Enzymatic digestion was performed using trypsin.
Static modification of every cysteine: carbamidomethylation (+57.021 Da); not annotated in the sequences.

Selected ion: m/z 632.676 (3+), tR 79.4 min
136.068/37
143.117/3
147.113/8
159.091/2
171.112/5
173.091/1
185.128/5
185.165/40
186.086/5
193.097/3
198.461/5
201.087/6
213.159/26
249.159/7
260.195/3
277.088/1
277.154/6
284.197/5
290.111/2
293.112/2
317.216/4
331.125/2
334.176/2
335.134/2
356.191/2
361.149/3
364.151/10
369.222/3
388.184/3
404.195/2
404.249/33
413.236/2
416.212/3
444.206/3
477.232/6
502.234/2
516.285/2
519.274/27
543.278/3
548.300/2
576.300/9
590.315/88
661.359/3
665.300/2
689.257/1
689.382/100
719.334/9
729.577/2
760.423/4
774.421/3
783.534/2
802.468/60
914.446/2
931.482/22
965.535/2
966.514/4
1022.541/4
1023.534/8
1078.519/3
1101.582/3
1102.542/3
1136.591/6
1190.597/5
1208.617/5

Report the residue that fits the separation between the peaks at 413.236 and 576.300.
Gap: 163.064 | Match: tyrosine (Y) | Residue mass: 163.063

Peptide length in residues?
Residue count: 18.

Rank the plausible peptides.
VLAEYLANGYLVADSGLK (prob. 99%)

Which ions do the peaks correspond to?
143.117 (internal VA-CO), 147.113 (y1), 171.112 (internal VA), 173.091 (internal AE-CO), 185.128 (internal LA), 185.165 (a2), 186.086 (internal AN), 201.087 (internal AE), 213.159 (b2), 249.159 (internal YL-CO), 260.195 (y2), 277.154 (internal YL), 284.197 (b3), 293.112 (internal EY), 317.216 (y3), 331.125 (internal ADSG), 334.176 (internal GYL), 335.134 (internal NGY), 356.191 (internal LANG), 364.151 (internal AEY), 404.249 (y4), 413.236 (b4), 477.232 (internal LAEY), 519.274 (y5), 576.300 (b5), 590.315 (y6), 689.382 (b6), 760.423 (b7), 802.468 (y8), 914.446 (b9-NH3), 931.482 (b9), 965.535 (y9), 1022.541 (y10), 1136.591 (y11), 1190.597 (b11-NH3)